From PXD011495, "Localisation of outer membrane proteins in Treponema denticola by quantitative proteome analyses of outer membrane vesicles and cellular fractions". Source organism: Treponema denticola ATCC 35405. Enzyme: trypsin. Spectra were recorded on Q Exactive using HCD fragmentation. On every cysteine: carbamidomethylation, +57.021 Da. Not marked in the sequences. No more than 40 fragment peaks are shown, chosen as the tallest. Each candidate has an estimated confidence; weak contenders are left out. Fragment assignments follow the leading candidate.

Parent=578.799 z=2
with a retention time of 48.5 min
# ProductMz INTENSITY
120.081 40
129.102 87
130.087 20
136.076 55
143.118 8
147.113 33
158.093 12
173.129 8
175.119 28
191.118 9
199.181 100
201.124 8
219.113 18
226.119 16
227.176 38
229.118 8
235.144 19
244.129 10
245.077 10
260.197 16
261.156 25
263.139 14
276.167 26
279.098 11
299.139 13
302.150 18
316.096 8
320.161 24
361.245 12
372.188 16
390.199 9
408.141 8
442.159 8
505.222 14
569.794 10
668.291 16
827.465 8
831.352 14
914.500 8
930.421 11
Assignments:
147.113: y1 +K
261.156: y2 +N
390.199: y3 +E
505.222: y4 +D
668.291: y5 +Y
831.352: y6 +Y
930.421: y7 +V
227.176: b2 +LI
129.102: y1-H2O
130.087: y1-NH3
244.129: y2-NH3
372.188: y3-H2O
199.181: a2
569.794: parent-H2O++
235.144: int(VY-CO)
245.077: int(DE)
263.139: int(VY)
279.098: int(YD)
408.141: int(YDE)
442.159: int(YYD)
136.076: imm Y
Interpretation: LIVYYDENK
How sure: secure, 99%
Formula: C54H81N11O17
Explained intensity: 65%
Bonds covered: 7 of 8
Source protein: Transketolase (tkt, Q73N48)
Observed mass: 1155.583 Da